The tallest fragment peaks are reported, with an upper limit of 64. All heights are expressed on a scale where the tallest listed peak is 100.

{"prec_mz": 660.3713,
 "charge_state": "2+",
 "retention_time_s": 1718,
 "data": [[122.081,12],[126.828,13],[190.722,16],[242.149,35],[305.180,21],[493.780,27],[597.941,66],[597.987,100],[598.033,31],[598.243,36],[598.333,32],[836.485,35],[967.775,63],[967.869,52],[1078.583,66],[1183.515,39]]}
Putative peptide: IQNQFTGILTGK
How sure: fairly high
Chemical formula: C59H98N16O18
Precursor mass error: +2.7 ppm
Explained intensity: 24%
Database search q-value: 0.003
Stretches of unproven order: I1-Q2, N3-Q4, F5-L9, T10-K12
Assignments:
| m/z | ion |
|---|---|
| 242.149 | b2 |
| 305.180 | y3 |
| 836.485 | y8 |
| 1078.583 | y10 |

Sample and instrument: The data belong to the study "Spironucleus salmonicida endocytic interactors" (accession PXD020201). Material from Spironucleus salmonicida was analysed. Recorded for this sample: extract: native anti-HA co-immunoprecipitation eluate. Protease for the digest: trypsin. What were the spectra measured on? Orbitrap Fusion Lumos.